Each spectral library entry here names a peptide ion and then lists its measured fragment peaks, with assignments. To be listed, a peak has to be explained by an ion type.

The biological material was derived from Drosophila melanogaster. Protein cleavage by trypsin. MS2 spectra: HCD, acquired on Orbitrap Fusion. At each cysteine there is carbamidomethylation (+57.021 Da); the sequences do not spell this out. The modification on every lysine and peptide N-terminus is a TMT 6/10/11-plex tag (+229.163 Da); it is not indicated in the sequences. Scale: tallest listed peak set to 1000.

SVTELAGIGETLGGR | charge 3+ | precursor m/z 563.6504
143.118 / 117 = internal GI-CO, 158.092 / 101 = y1-NH3, 159.076 / 20 = internal GE-CO, 171.113 / 68 = internal GI, 175.119 / 78 = y1, 187.071 / 58 = internal GE, 215.113 / 39 = y2-NH3, 230.170 / 43 = whole tag,
232.140 / 31 = y2, 270.108 / 64 = internal GET-H2O, 272.134 / 105 = y3-NH3, 288.119 / 76 = internal GET, 289.161 / 117 = y3, 317.202 / 55 = b1, 385.219 / 34 = y4-NH3, 388.275 / 42 = a2,
402.246 / 99 = y4, 416.270 / 88 = b2, 485.284 / 24 = y5-H2O, 486.266 / 29 = y5-NH3, 499.308 / 67 = b3-H2O, 503.293 / 176 = y5, 517.320 / 124 = b3, 618.366 / 109 = a4,
628.349 / 37 = b4-H2O, 632.335 / 88 = y6, 646.360 / 1000 = b4, 671.346 / 61 = y7-H2O, 689.357 / 692 = y7, 731.451 / 65 = a5, 759.445 / 373 = b5, 802.443 / 63 = y8,
830.483 / 165 = b6, 859.459 / 210 = y9, 887.502 / 396 = b7, 930.500 / 73 = y10
Confidence: 99%

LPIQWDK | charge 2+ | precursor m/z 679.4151
183.149 / 121 = internal PI-CO, 211.144 / 51 = internal PI, 230.170 / 1000 = whole tag, 315.259 / 355 = a1, 339.202 / 105 = internal PIQ, 343.254 / 371 = b1, 376.275 / 331 = y1, 394.218 / 30 = y4-H2O++,
430.171 / 17 = internal QWD, 440.306 / 44 = b2, 491.302 / 139 = y2, 508.291 / 12 = y6++, 525.396 / 36 = a3, 553.391 / 61 = b3, 640.308 / 32 = internal PIQWD, 653.454 / 20 = a4,
670.907 / 21 = precursor-NH3++, 677.381 / 223 = y3, 681.449 / 59 = b4, 787.431 / 26 = y4-H2O, 788.412 / 63 = y4-NH3, 805.440 / 158 = y4, 839.532 / 17 = a5, 867.525 / 15 = b5,
918.524 / 54 = y5, 982.555 / 51 = b6, 997.563 / 14 = y6-H2O, 998.552 / 23 = y6-NH3, 1015.576 / 490 = y6
Confidence: 99%

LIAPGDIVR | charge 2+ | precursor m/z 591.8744
112.087 / 70 = immonium R-NH3, 158.092 / 312 = y1-NH3, 175.119 / 800 = y1, 230.170 / 1000 = whole tag, 270.108 / 258 = internal PGD, 315.259 / 289 = a1, 343.254 / 460 = b1, 383.191 / 87 = internal PGDI,
387.271 / 470 = y3, 456.339 / 255 = b2, 482.261 / 84 = internal PGDIV, 527.376 / 336 = b3, 656.372 / 200 = y6, 727.409 / 132 = y7, 796.475 / 524 = b6, 840.494 / 243 = y8
Confidence: 98%

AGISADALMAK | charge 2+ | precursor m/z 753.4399
230.169 / 1000 = whole tag, 273.211 / 177 = a1, 274.103 / 29 = internal SAD, 301.206 / 256 = b1, 345.140 / 42 = internal SADA, 358.228 / 353 = b2, 376.275 / 388 = y1, 443.317 / 237 = a3,
447.311 / 198 = y2, 471.313 / 177 = b3, 558.345 / 142 = b4, 578.354 / 163 = y3, 629.382 / 70 = b5, 691.437 / 80 = y4, 744.408 / 391 = b6, 762.474 / 185 = y5,
815.444 / 255 = b7, 877.503 / 48 = y6, 878.504 / 50 = y6 13C, 900.541 / 53 = a8, 928.529 / 147 = b8, 1035.568 / 50 = y8, 1059.569 / 85 = b9, 1130.609 / 52 = b10,
1205.677 / 29 = y10
Confidence: 99%

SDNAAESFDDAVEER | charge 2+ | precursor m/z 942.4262
112.087 / 64 = immonium R-NH3, 120.081 / 127 = immonium F, 157.108 / 46 = y1-H2O, 158.092 / 205 = y1-NH3, 171.113 / 49 = internal AV, 175.119 / 803 = y1, 229.118 / 41 = internal VE, 230.170 / 626 = whole tag,
241.082 / 47 = internal EE-H2O, 259.092 / 41 = internal EE, 263.102 / 34 = internal FD, 287.135 / 82 = y2-NH3, 289.207 / 96 = a1, 302.097 / 46 = internal DDA, 304.161 / 579 = y2, 317.202 / 133 = b1,
350.134 / 40 = internal SFD, 378.129 / 75 = internal FDD, 414.217 / 36 = b2-H2O, 416.177 / 52 = y3-NH3, 432.229 / 452 = b2, 433.204 / 68 = y3, 449.165 / 35 = internal FDDA, 465.160 / 50 = internal SFDD,
518.277 / 63 = a3, 532.273 / 54 = y4, 546.272 / 315 = b3, 589.313 / 226 = a4, 603.309 / 1000 = y5, 617.308 / 358 = b4, 660.350 / 92 = a5, 688.346 / 368 = b5,
718.336 / 686 = y6, 789.395 / 104 = a6, 817.388 / 463 = b6, 833.363 / 46 = y7, 886.410 / 108 = b7-H2O, 904.420 / 224 = b7, 933.415 / 105 = precursor-H2O++, 980.433 / 57 = y8,
1023.494 / 55 = a8, 1033.475 / 38 = b8-H2O, 1051.485 / 41 = b8, 1067.463 / 263 = y9, 1166.516 / 187 = b9, 1196.504 / 82 = y10, 1263.534 / 45 = b10-H2O, 1267.543 / 167 = y11,
1281.543 / 381 = b10, 1338.575 / 117 = y12, 1352.573 / 201 = b11, 1435.595 / 55 = y13-NH3, 1451.645 / 63 = b12, 1452.621 / 341 = y13, 1567.650 / 95 = y14, 1580.690 / 45 = b13
Confidence: 99%